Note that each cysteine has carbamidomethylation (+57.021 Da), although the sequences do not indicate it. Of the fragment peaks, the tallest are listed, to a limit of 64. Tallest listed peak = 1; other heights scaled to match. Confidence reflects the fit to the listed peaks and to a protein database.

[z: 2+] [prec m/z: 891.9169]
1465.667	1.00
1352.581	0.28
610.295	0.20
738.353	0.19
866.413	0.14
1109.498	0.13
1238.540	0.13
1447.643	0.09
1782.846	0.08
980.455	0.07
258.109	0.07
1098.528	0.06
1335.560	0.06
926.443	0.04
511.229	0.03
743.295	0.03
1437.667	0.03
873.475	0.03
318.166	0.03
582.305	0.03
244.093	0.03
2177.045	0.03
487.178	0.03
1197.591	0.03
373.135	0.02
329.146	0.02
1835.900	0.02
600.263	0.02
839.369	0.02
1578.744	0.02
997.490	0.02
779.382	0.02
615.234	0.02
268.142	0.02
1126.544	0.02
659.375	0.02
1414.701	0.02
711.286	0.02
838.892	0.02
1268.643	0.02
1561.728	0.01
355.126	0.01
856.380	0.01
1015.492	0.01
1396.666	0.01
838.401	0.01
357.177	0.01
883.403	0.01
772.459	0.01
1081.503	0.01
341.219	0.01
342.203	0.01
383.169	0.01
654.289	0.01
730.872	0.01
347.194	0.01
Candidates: {"[Gln->pyro-Glu]-QRDQVQQNEENLIDA": "99%"}
Chemical formula: C72H115N23O30
Precursor mass error: +0.7 ppm
Intensity explained: 76%
Bonds covered: 12 of 14
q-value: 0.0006
Source protein: Vacuolar proton pump subunit B (BJF96_g7959, A0A2J8ER40)
Species: Verticillium dahliae
Neutral mass: 1781.819 Da
Ions assigned:
244.093 int(DQ)
268.142 b2
318.166 y3
341.219 int(NLI)
342.203 int(LID)
355.126 int(NEE-H2O)
357.177 int(ENL)
373.135 int(NEE)
383.169 b3
487.178 int(NEEN)
511.229 b4
610.295 b5
738.353 b6
866.413 b7
883.403 prec-NH3(2+)
980.455 b8
1081.503 a9
1109.498 b9
1238.540 b10
1335.560 b11-NH3
1352.581 b11
1437.667 a12
1465.667 b12
1561.728 b13-NH3
1578.744 b13

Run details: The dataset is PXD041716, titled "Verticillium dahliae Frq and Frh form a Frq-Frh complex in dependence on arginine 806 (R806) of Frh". Sample organism: Verticillium dahliae JR2. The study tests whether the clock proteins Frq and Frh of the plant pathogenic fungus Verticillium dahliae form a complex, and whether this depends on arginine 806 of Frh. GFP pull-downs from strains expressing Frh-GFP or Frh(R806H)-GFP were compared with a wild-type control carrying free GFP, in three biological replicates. Sample details: strain: JR2; material: mycelium; medium: simulated xylem medium; time: 2 days; extract: GFP pull-down eluate. Digestion was done with trypsin. Acquired on Q Exactive HF. Multiply charged fragments may be listed at their singly charged m/z, since the data were charge-deconvoluted.